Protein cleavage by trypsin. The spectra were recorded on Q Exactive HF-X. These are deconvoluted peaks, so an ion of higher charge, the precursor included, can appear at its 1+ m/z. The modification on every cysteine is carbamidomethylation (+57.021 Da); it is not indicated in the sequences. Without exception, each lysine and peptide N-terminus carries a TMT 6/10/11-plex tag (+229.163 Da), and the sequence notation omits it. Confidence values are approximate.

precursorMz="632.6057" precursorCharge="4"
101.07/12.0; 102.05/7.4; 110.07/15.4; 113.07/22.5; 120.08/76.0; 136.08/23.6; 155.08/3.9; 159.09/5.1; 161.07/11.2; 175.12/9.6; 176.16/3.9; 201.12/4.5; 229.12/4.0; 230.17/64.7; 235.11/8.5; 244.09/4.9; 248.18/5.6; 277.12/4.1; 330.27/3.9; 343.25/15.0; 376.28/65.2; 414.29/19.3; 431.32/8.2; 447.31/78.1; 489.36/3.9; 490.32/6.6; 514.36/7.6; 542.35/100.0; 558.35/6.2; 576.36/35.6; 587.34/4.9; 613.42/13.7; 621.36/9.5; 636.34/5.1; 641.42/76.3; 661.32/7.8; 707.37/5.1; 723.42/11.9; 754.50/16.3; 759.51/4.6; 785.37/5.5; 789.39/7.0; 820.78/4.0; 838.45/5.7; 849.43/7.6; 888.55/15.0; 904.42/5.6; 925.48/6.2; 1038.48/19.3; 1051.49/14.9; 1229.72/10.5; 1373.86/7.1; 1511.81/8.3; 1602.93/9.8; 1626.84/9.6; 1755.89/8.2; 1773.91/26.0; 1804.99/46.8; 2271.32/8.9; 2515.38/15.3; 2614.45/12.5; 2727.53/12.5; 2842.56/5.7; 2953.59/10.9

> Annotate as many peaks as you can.
376.28,y1
447.31,y2
576.36,y3
723.42,y4
838.45,y5
925.48,y6
1511.81,y9
1626.84,y10
1773.91,y11
343.25,b1
414.29,b2
542.35,b3
641.42,b4
754.50,b5
1373.86,b8
1602.93,b10
1804.99,b12
558.35,y3-H2O
1755.89,y11-H2O
514.36,a3
613.42,a4
277.12,int(FE)
587.34,int(DKN)
101.07,imm(Q)
102.05,imm(E)
120.08,imm(F)
230.17,whole tag

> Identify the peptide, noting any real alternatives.
  LAQVIFDKNDSDFEAK - near certain

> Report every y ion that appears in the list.
y1, y2, y3, y4, y5, y6, y9, y10 and y11.

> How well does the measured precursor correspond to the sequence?
Error -0.1 ppm vs. calculated m/z 632.6057.